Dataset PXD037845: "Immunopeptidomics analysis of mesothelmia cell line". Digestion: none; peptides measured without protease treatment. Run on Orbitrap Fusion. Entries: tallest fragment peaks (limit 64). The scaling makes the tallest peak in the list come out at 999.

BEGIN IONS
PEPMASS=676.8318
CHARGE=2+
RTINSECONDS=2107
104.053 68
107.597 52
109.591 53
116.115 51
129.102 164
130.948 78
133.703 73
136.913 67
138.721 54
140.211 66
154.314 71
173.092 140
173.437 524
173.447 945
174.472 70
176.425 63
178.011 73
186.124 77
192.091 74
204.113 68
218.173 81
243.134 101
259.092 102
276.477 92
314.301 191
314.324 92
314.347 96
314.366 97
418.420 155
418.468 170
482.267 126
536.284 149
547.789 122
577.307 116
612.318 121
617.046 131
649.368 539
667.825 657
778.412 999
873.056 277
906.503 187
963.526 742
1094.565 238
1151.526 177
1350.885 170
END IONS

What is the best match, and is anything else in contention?
EEMGKEIRPTY
ID confidence: almost certain, 99%
Runners-up: n/a

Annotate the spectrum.
- 104.053: imm(M)
- 186.124: int. GK
- 243.134: int. EI
- 259.092: b2
- 482.267: y8^2+
- 536.284: y4
- 547.789: y9^2+
- 649.368: y5
- 667.825: p-18^2+
- 778.412: y6
- 906.503: y7
- 963.526: y8
- 1094.565: y9

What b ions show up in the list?
b2.

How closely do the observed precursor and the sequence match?
A theoretical m/z of 676.8294 puts the error at +3.6 ppm.

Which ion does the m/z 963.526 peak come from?
What appears at m/z 963.526 is y8, namely the last 8 residues (GKEIRPTY), charge 1+.